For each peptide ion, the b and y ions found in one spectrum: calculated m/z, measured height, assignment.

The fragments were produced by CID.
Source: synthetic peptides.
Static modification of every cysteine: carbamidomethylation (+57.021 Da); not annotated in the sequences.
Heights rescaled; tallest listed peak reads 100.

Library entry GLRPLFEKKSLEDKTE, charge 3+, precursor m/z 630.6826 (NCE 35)
<pre>
821.389 100 y7,
813.462 60 b7,
535.329 41 b9++,
941.557 40 b8,
539.293 35 y9++,
757.422 35 b13++,
699.909 19 b12++,
475.245 18 y8++,
871.994 14 b15++,
578.846 12 b10++,
684.419 12 b6,
249.108 10 y2,
949.484 10 y8,
492.230 9 y4,
734.357 9 y6,
327.214 8 b3,
603.814 8 y10++,
782.417 8 y13++,
377.203 7 y3,
537.351 7 b5,
635.388 5 b11++,
621.273 4 y5,
471.282 2 b8++,
1069.652 2 b9,
311.140 1 y5++,
677.348 1 y11++,
733.891 1 y12++
</pre>

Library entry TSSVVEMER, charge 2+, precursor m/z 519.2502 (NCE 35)
<pre>
663.313 100 y5,
849.413 83 y7,
564.245 57 y4,
474.256 23 b5,
435.202 22 y3,
762.381 20 y6,
189.087 18 b2,
375.187 13 b4,
425.210 10 y7++,
603.298 8 b6,
734.339 8 b7,
304.162 7 y2,
863.382 7 b8,
175.119 5 y1,
276.119 5 b3,
468.726 5 y8++,
332.160 3 y5++,
936.445 3 y8
</pre>

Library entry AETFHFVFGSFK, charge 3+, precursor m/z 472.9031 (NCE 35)
<pre>
608.811 100 y10++,
201.087 10 b2,
585.303 8 y5,
558.287 6 y9++,
673.332 6 y11++,
416.224 4 y7++,
484.753 4 y8++,
586.262 4 b5,
293.155 3 y5++,
438.235 3 y4,
302.135 1 b3,
684.372 1 y6,
832.399 1 b7
</pre>

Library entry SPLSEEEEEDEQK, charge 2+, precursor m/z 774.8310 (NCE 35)
<pre>
1251.486 100 y10,
1035.411 71 y8,
906.369 55 y7,
1164.454 47 y9,
731.315 46 y12++,
519.241 31 y4,
648.284 31 y5,
1145.448 22 b10,
643.293 21 b6,
1030.421 20 b9,
682.789 19 y11++,
1364.570 19 y11,
901.379 16 b8,
298.176 15 b3,
1274.491 14 b11,
514.251 12 b5,
1402.549 10 b12,
385.208 9 b4,
404.214 9 y3,
777.326 7 y6,
275.171 6 y2,
626.247 3 y10++
</pre>

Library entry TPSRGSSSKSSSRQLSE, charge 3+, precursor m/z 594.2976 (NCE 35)
<pre>
531.762 100 b11++,
773.900 21 b15++,
893.432 21 y8,
806.400 18 y7,
817.416 10 b16++,
760.358 8 b8,
488.246 7 b10++,
719.368 7 y6,
888.453 7 b9,
235.092 4 y2,
511.267 4 y9++,
717.358 4 b14++,
748.377 4 y14++,
444.730 3 b9++,
476.235 3 y4,
632.336 3 y5,
653.329 3 b13++,
673.326 3 b7,
447.220 1 y8++
</pre>

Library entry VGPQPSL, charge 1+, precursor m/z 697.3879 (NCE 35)
<pre>
382.208 100 b4,
541.298 77 y5,
316.187 39 y3,
566.293 19 b6,
598.320 14 y6,
479.261 9 b5,
254.150 2 b3,
444.245 2 y4,
219.134 1 y2
</pre>

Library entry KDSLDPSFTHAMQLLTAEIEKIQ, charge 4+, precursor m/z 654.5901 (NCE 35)
<pre>
517.298 100 y4,
786.380 98 b14++,
893.446 80 b16++,
630.382 78 y5,
993.485 71 b18++,
759.425 66 y6,
842.922 63 b15++,
928.964 54 b17++,
744.411 27 y13++,
388.255 22 y3,
830.462 22 y7,
1114.549 22 b20++,
931.509 20 y8,
729.838 17 b13++,
1178.596 17 b21++,
466.258 15 y8++,
559.272 15 b5,
415.735 12 y7++,
562.284 12 b15+++,
315.695 10 y5++,
260.160 7 y2,
524.589 7 b14+++,
619.645 7 b17+++,
1050.027 7 b19++,
665.808 5 b12++,
686.363 2 y18+++,
829.753 2 y22+++
</pre>

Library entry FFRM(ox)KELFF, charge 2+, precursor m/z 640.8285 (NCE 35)
<pre>
558.289 100 b8++,
968.502 19 b7,
484.755 16 b7++,
567.294 15 y8++,
313.155 13 y2,
855.418 11 b6,
493.760 6 y7++,
726.376 6 b5,
428.213 5 b6++,
451.245 3 b3,
295.144 2 b2,
363.691 2 b5++,
598.281 2 b4
</pre>

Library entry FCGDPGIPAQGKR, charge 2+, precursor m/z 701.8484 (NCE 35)
<pre>
923.542 100 y9,
656.384 63 y6,
480.155 43 b4,
747.313 36 b7,
462.275 16 y9++,
308.106 15 b2,
1095.591 6 y11,
628.314 5 y12++,
548.299 4 y11++,
360.235 2 y3,
365.128 2 b3,
559.331 2 y5,
634.229 2 b6,
769.468 2 y7,
826.489 2 y8,
1038.569 2 y10,
488.294 1 y4,
1228.578 1 b12
</pre>

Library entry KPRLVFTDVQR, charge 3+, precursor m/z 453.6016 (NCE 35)
<pre>
615.851 100 y10++,
517.273 25 y4,
618.321 25 y5,
402.246 22 y3,
371.242 14 b6++,
479.279 13 b8++,
421.766 12 b7++,
303.178 8 y2,
309.664 7 y5++,
765.389 7 y6,
383.198 6 y6++,
297.708 5 b5++,
594.409 5 b5,
528.814 4 b9++,
201.627 3 y3++,
432.732 3 y7++,
567.325 3 y9++,
592.843 3 b10++,
741.477 3 b6,
175.119 2 y1
</pre>